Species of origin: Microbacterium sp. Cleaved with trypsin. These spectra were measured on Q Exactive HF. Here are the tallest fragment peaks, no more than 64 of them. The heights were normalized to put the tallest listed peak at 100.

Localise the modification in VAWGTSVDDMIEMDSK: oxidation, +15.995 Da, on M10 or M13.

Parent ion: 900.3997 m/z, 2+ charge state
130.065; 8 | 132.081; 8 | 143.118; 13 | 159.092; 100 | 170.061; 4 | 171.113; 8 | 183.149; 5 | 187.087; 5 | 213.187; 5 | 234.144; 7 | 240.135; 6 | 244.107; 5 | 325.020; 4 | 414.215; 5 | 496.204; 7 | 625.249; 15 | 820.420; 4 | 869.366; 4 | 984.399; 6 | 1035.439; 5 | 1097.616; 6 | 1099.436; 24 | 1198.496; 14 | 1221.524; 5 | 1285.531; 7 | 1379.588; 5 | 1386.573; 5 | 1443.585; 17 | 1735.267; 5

Localized to M13: VAWGTSVDDMIEM[+15.9949]DSK. When tested against y4+ at 496.204 and y5+ at 625.249, the placement at M13 holds and the placement at M10 does not.

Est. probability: 0.99
Fragment annotation: 234.144: y2+, 496.204: y4+, 625.249: y5+, 869.366: y7+, 984.399: y8+, 1099.436: y9+, 1198.496: y10+, 1285.531: y11+, 1386.573: y12+, 1443.585: y13+, 171.113: b2+, 414.215: b4+, 1221.524: y11-CH4SO+, 143.118: a2+, 244.107: WG internal, 159.092: imm(W)